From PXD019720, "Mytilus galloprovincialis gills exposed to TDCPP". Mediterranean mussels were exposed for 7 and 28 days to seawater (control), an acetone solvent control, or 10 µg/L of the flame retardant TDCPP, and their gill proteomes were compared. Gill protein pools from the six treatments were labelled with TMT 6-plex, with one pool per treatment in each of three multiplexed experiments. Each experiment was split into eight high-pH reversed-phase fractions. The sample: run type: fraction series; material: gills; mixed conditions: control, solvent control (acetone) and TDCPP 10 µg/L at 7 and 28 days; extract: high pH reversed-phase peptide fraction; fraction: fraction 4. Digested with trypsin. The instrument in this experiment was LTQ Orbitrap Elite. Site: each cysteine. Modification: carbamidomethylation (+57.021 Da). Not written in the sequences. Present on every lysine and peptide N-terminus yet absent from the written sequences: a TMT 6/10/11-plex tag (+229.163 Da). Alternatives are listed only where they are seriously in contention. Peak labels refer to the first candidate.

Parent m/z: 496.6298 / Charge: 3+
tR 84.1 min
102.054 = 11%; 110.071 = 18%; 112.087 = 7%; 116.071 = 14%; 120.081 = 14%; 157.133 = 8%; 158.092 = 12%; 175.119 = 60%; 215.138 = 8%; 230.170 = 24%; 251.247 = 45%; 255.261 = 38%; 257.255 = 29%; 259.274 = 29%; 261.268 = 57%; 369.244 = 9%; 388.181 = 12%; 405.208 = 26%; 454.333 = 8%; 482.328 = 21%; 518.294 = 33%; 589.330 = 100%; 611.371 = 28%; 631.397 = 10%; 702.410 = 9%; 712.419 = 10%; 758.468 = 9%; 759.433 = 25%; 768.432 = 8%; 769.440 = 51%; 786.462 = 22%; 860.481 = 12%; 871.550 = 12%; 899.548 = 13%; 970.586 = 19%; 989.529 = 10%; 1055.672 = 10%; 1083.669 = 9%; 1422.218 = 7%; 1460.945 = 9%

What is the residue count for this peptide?
Residue count: 11.

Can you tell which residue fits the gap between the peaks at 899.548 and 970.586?
Gap 71.038: alanine (A), residue mass 71.037.

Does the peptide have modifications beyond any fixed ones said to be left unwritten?
No reportable modification.

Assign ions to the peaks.
175.119 = y1, 405.208 = y3, 518.294 = y4, 589.330 = y5, 702.410 = y6, 759.433 = y7, 860.481 = y8, 989.529 = y9, 786.462 = b5, 899.548 = b6, 970.586 = b7, 1083.669 = b8, 158.092 = y1-NH3, 388.181 = y3-NH3, 482.328 = b2-NH3, 611.371 = b3-NH3, 712.419 = b4-NH3, 769.440 = b5-NH3, 758.468 = a5, 871.550 = a6, 1055.672 = a8, 215.138 = int LT, 102.054 = immonium E, 112.087 = immonium R-NH3, 230.170 = tag ion

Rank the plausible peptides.
RLETGIALTER
Probability correct: 0.99

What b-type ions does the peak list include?
b5, b6, b7 and b8.

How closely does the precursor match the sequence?
Theoretical m/z = 496.6296, thus error = +0.4 ppm.

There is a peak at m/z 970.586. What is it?
Identity of m/z 970.586: b7 - the first 7 residues (RLETGIA), charge 1+.